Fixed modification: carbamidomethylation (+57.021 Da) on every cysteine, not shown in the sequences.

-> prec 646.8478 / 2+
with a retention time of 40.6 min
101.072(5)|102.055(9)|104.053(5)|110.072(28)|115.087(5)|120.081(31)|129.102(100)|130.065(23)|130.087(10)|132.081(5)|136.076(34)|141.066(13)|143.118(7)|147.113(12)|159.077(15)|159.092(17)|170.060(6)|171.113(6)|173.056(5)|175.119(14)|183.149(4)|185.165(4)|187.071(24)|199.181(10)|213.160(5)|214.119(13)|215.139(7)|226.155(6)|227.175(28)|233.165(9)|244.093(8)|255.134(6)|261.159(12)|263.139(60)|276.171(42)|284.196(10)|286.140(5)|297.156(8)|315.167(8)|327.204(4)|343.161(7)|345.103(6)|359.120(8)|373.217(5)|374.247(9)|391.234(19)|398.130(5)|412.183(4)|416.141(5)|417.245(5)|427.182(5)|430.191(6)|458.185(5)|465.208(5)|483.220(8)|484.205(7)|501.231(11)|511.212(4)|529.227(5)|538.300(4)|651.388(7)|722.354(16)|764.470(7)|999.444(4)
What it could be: {"ADGDGIILFKPF": 0.99}
PTMs: none; Formula: C62H93N13O17; Share of listed intensity explained: 31%; Cleavages seen: 9 of 11; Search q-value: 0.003; Species: Trichuris suis
Annotation: immonium F (120.081), a2 (159.077), b2 (187.071), b3 (244.093), y2 (263.139), internal-GII (284.196), internal-DGI (286.140), internal-GDGI (343.161), internal-DGDG (345.103), b4 (359.120), internal-ILF (374.247), y3 (391.234), b5-H2O (398.130), b5 (416.141), a6 (501.231), b6-H2O (511.212), b6 (529.227), y4 (538.300), y5 (651.388), y6 (764.470)

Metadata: Species: Trichuris suis. Protein digestion was performed with trypsin. Instrument: Q Exactive.